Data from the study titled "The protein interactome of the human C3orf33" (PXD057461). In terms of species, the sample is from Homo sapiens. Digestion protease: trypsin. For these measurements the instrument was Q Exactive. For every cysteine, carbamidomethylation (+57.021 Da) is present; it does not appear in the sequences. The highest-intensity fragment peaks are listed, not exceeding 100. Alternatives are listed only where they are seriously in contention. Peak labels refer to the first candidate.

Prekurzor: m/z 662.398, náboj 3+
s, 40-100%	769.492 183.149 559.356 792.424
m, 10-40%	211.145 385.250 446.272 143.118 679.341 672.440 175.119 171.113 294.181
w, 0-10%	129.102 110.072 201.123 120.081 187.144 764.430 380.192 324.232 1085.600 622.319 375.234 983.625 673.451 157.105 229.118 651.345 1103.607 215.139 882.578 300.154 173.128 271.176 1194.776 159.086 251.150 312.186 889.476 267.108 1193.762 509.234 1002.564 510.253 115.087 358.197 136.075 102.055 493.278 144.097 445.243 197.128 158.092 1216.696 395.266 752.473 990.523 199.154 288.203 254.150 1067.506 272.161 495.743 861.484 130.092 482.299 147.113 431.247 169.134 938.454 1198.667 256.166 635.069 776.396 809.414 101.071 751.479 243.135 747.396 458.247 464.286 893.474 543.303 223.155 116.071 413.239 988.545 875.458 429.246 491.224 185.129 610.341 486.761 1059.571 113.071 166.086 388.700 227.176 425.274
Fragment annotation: 175.119 y1 +R; 288.203 y2 +L; 375.234 y3 +S; 446.272 y4 +A; 559.356 y5 +I; 672.440 y6 +I; 769.492 y7 +P; 385.250 y7²⁺; 882.578 y8 +L; 983.625 y9 +T; 1193.762 y11 +PI; 171.113 b2 +GL; 300.154 b3 +E; 413.239 b4 +I; 679.341 b6 +EH; 792.424 b7 +I; 889.476 b8 +P; 445.243 b8²⁺; 1002.564 b9 +I; 1103.607 b10 +T; 1216.696 b11 +L; 158.092 y1-NH3; 271.176 y2-NH3; 429.246 y4-NH3; 751.479 y7-H2O; 752.473 y7-NH3; 1085.600 b10-H2O; 543.303 b10-H2O²⁺; 143.118 a2; 272.161 a3; 651.345 a6; 764.430 a7; 861.484 a8; 173.128 int. SL-CO; 183.149 int. IP-CO; 185.129 int. IA; 187.144 int. IT-CO; 197.128 int. IT-H2O; 201.123 int. SL; 211.145 int. IP; 215.139 int. IT; 223.155 int. HI-CO; 227.176 int. II; 243.135 int. LE; 251.150 int. HI; 267.108 int. EH; 380.192 int. IEH; 395.266 int. PIIA; 425.274 int. IPIT; 482.299 int. PIIAS; 493.278 int. IEHI; 509.234 int. EIEH; 102.055 immonium E; 110.072 immonium H; 1194.776 y11+i
Best match: GLEIEHIPITLPIIASLR, probability 99%
PTMs: none
Calculated monoisotopic mass: 1984.1721 Da
Share of listed intensity explained: 80%
Bond coverage: 15 of 17
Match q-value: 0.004
Source protein: Protein C3orf33 (C3orf33, Q6P1S2)
Protein's organism: Homo sapiens
Observed mass: 1984.172 Da
Specificity: one end was not made by the enzyme
Order not fixed by the main ion series: G1-L2, E5-H6